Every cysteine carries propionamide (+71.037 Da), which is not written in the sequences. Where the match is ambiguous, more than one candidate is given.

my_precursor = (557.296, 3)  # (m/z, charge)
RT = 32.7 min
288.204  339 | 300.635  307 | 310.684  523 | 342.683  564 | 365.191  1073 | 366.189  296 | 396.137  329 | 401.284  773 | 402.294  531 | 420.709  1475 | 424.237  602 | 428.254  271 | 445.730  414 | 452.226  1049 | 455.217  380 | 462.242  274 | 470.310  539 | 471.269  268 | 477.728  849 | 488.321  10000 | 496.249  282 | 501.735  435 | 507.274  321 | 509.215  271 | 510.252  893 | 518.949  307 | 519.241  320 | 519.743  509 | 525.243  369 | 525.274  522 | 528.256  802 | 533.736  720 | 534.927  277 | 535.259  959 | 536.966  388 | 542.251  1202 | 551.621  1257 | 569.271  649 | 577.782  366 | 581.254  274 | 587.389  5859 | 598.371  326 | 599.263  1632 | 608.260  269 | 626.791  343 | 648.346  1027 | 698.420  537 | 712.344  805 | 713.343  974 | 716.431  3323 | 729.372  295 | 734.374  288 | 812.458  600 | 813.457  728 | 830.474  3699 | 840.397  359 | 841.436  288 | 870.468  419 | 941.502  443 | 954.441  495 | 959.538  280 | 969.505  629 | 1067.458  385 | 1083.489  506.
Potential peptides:
1) GKEHM(+15.99)IQNEVSILR (0.99)
Modifications: oxidation on M5; Chemical formula: C70H120N22O23S; Calculated monoisotopic mass: 1668.8617 Da; Explained intensity: 71%; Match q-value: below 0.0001; Organism: Homo sapiens; Measured neutral mass: 1668.866 Da; Order taken from the database: G1-H4, L13-R14
Peak labels: y2 288.204, y3 401.284, b7++ 420.709, b4 452.226, y4-H2O 470.310, b8++ 477.728, y4 488.321, b9-NH3++ 533.736, b5-CH4SO 535.259, b9++ 542.251, p-NH3+++ 551.621, b5-H2O 581.254, y5 587.389, b5 599.263, b11-NH3++ 626.791, b6-CH4SO 648.346, y6-H2O 698.420, b6 712.344, y6 716.431, y12-NH3++ 734.374, y7-H2O 812.458, y7-NH3 813.457, y7 830.474, b7 840.397, y8-NH3 941.502, b8 954.441, b9 1083.489

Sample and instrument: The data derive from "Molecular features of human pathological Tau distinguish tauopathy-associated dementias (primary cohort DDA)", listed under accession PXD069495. The origin of the sample is Homo sapiens. Sample conditions: material: cerebral cortex; clinical group: chronic traumatic encephalopathy; extract: sarkosyl-insoluble fraction. Digestion enzyme: trypsin. Run on timsTOF Pro.